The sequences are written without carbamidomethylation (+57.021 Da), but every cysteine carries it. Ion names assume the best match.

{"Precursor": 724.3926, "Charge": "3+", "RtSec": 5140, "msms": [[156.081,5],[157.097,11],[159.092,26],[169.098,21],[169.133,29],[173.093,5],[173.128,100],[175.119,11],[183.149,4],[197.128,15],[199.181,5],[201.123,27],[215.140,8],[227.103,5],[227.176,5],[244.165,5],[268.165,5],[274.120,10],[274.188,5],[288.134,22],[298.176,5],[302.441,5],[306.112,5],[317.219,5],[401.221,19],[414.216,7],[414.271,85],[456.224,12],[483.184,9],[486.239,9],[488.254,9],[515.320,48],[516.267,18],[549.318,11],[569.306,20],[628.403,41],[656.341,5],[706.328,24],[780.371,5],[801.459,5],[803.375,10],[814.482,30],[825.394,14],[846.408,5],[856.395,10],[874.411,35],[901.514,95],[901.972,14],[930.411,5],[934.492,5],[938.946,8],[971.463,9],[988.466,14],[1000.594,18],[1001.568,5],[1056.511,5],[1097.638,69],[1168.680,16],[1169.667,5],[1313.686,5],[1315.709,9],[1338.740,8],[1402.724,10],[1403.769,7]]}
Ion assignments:
  173.13 a2
  901.51 y8
  414.27 y4
  1097.64 y10
  515.32 y5
  628.40 y6
  814.48 y7
  169.13 int(PV-CO)
  201.12 b2
  159.09 imm W
  706.33 int(PW(kyn)LSM(ox)A)
  288.13 int(PW(kyn))
  169.10 int(PA)
  569.31 int(PAPW(kyn)L)
  401.22 int(PW(kyn)L)
  1168.68 y11
  197.13 int(PV)
  901.97 y16++
  456.22 int(PAPW(kyn))
  549.32 y10++
  1402.72 y13
  274.12 int(SW)
  488.25 int(PW(kyn)LS)
  1315.71 y12
  1338.74 y13-CH4SO
  215.14 int(IT)
  656.34 b6
  1056.51 b10-H2O
  268.17 int(APV)
  317.22 y3
  306.11 int(SM(ox)A)
  298.18 b3
Sequence: SLPAPW(kyn)LSM(ox)APVSWITPGLK [0.85]
Mods: oxidation to kynurenine on W6 and oxidation on M9; Organism: Homo sapiens

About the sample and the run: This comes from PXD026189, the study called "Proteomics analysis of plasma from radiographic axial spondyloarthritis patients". The sample is from Homo sapiens. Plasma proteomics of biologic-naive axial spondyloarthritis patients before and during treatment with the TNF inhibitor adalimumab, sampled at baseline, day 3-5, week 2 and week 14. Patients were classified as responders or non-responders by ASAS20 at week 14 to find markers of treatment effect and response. Recorded for this sample: material: depleted plasma; treatment: adalimumab; clinical group: axial spondyloarthritis, non-responder. The protease here was trypsin. Run on Q Exactive HF.